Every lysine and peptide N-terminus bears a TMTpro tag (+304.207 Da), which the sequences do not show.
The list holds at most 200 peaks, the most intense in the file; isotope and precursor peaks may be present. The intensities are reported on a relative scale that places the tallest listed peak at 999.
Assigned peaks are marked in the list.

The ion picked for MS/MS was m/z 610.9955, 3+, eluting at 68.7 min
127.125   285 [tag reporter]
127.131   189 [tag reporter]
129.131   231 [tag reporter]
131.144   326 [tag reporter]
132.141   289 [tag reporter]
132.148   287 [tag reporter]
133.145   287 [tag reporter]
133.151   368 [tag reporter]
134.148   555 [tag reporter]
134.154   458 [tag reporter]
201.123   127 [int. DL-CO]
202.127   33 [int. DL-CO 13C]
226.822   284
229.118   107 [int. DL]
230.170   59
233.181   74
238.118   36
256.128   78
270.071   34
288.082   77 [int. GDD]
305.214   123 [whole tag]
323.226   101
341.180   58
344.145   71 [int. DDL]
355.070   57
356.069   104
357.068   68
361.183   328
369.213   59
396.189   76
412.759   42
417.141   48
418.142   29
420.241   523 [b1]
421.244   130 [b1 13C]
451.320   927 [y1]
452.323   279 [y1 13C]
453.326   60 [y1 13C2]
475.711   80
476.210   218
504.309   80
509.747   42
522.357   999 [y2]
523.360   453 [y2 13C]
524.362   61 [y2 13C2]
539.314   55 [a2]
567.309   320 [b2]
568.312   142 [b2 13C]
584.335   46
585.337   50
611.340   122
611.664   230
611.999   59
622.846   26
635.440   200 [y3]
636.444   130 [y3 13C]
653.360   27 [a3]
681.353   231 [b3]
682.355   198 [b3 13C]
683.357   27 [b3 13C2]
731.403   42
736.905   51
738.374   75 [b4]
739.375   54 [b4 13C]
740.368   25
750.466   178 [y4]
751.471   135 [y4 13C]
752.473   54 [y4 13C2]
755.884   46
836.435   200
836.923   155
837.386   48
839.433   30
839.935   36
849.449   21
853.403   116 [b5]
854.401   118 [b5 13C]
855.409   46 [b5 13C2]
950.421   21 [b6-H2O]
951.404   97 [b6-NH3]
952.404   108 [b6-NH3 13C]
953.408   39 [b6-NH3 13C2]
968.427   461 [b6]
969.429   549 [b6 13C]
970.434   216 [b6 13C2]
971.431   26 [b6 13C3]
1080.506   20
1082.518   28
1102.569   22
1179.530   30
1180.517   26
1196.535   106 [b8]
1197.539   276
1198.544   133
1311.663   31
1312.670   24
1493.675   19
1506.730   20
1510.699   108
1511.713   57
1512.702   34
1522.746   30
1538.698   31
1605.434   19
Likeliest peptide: DFNGDDLDLAK
Chance of being right: 99%
Mods: only the fixed ones
Matched intensity: 73%
Backbone bonds with an ion: 10 of 10
Observed mass: 1829.965 Da
Residues whose order the peaks leave open: none

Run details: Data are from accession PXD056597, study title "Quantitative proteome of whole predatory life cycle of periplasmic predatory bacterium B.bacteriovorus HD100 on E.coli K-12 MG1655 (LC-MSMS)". Origin (species): Bdellovibrio bacteriovorus HD100. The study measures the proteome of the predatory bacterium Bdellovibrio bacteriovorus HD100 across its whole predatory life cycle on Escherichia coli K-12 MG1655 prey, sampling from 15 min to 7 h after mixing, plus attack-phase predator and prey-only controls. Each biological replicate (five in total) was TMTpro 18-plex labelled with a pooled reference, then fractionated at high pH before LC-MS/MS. Recorded for this sample: strain: HD100 and K-12 MG1655; material: cell pellet; genotype: wild type; medium: Ca/HEPES buffer. Proteins were cut into peptides with trypsin. Instrument | Orbitrap Fusion Lumos.